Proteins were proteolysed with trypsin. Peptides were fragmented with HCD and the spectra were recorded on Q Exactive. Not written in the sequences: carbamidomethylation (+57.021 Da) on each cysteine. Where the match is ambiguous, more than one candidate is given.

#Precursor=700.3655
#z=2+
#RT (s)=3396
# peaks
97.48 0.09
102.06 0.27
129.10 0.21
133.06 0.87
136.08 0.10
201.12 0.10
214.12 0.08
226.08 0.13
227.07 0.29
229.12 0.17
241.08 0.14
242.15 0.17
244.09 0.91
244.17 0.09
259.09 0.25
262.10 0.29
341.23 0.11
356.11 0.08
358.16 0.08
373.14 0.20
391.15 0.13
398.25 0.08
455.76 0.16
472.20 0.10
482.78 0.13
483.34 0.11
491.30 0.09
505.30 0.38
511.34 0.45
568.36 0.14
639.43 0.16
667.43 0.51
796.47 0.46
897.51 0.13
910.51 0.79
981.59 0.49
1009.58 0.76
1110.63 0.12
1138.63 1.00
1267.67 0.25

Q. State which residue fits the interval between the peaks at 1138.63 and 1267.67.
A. That is a gap of 129.04, so it matches glutamate (E) (residue mass 129.04).

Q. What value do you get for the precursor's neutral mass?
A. With 1.00728 as the proton mass, (m/z − 1.00728) × 2 = 1398.716 Da.

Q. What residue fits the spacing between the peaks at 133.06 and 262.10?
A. With a residue mass of 129.04, glutamate (E) matches the gap of 129.04.

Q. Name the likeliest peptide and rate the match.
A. RLAGIGVENVEEN - high

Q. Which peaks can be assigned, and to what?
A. 133.06: y1; 262.10: y2; 391.15: y3; 341.23: b3; 398.25: b4; 511.34: b5; 568.36: b6; 667.43: b7; 796.47: b8; 910.51: b9; 455.76: b9++; 1009.58: b10; 505.30: b10++; 1138.63: b11; 1267.67: b12; 244.09: y2-H2O; 373.14: y3-H2O; 472.20: y4-H2O; 483.34: a5; 639.43: a7; 981.59: a10; 1110.63: a11; 201.12: int(VE-CO); 214.12: int(NV); 229.12: int(VE); 241.08: int(EE-H2O); 242.15: int(LAG); 259.09: int(EE); 358.16: int(VEE); 102.06: immonium E

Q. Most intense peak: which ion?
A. m/z 1138.63 is b11: the first 11 residues (RLAGIGVENVE), charge 1+.

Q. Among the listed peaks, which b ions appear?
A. b3, b4, b5, b6, b7, b8, b9, b10, b11 and b12.

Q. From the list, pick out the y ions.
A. y1, y2 and y3.

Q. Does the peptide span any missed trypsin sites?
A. 1 missed: after R1.